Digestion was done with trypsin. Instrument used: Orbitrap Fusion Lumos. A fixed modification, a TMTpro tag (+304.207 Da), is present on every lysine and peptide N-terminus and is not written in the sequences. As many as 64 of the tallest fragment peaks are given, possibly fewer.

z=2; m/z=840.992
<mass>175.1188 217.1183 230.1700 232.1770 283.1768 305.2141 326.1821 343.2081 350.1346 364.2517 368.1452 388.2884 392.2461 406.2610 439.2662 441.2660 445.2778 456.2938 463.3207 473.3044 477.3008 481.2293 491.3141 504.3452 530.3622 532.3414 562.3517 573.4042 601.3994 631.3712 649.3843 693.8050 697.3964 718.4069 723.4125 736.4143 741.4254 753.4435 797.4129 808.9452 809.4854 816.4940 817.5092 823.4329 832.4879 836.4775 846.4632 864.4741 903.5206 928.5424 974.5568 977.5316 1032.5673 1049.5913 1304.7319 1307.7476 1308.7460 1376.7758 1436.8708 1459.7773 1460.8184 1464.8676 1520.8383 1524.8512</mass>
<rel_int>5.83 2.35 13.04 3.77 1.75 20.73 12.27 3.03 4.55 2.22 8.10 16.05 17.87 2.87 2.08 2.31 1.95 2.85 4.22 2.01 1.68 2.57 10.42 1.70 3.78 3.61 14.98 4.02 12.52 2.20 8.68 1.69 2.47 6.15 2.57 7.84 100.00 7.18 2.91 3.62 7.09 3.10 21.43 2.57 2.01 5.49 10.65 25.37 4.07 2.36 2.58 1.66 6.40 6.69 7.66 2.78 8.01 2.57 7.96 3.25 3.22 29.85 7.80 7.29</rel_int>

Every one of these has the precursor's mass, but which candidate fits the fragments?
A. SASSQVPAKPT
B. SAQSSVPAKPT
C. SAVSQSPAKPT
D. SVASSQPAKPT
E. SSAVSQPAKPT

SVASSQPAKPT (D). Matches among the b and y ions: 6 for A, 6 for B, 8 for C, 10 for D and 8 for E.

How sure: 99%
Fragment annotation: 217.1183 is y2, 817.5092 is y5, 392.2461 is b1, 491.3141 is b2, 562.3517 is b3, 649.3843 is b4, 736.4143 is b5, 864.4741 is b6, 1032.5673 is b8, 1464.8676 is b9, 928.5424 is y6-NH3, 473.3044 is b2-H2O, 631.3712 is b4-H2O, 718.4069 is b5-H2O, 846.4632 is b6-H2O, 364.2517 is a1, 463.3207 is a2, 836.4775 is a6, 1436.8708 is a9, 601.3994 is internal PAK, 305.2141 is cleaved tag